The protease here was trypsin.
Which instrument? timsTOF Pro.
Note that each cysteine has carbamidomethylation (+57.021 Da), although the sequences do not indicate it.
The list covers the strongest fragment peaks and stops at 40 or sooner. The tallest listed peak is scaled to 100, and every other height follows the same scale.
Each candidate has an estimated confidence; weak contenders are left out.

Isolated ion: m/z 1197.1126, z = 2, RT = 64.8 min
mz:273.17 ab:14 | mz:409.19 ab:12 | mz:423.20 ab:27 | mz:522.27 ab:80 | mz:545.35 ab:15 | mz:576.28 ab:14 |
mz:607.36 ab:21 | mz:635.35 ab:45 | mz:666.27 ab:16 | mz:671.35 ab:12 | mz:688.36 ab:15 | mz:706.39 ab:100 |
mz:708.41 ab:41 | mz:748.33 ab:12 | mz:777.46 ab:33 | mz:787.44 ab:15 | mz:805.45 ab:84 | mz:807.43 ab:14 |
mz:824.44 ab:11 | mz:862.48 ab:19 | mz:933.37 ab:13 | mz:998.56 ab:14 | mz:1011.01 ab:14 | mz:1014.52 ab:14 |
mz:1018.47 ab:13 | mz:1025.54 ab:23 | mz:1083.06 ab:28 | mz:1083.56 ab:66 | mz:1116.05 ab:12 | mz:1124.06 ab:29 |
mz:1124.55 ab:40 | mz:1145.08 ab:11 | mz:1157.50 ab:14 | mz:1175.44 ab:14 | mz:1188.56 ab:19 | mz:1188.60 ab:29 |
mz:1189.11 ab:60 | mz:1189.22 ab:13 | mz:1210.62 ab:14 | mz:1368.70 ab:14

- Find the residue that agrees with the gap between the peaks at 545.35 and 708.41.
  It works out to 163.06, which fits tyrosine (Y) (residue mass 163.06).

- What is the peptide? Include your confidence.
  LDHGVLAVGYGTDSGKDYWLVK
Reliability: 0.99

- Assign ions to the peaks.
  545.35 [y4]; 708.41 [y5]; 1210.62 [y10]; 1368.70 [y12]; 1014.52 [y19²⁺]; 1083.06 [y20²⁺]; 423.20 [b4]; 522.27 [b5]; 635.35 [b6]; 706.39 [b7]; 805.45 [b8]; 862.48 [b9]; 1025.54 [b10]; 1124.06 [b21²⁺]; 787.44 [b8-H2O]; 607.36 [a6]; 777.46 [a8]; 1188.60 [parent-NH3²⁺]; 409.19 [internal DHGV]; 1083.56 [y20²⁺ M+1]

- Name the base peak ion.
  The ion b7 gives the peak at m/z 706.39; it corresponds to the first 7 residues (LDHGVLA), charge 1+.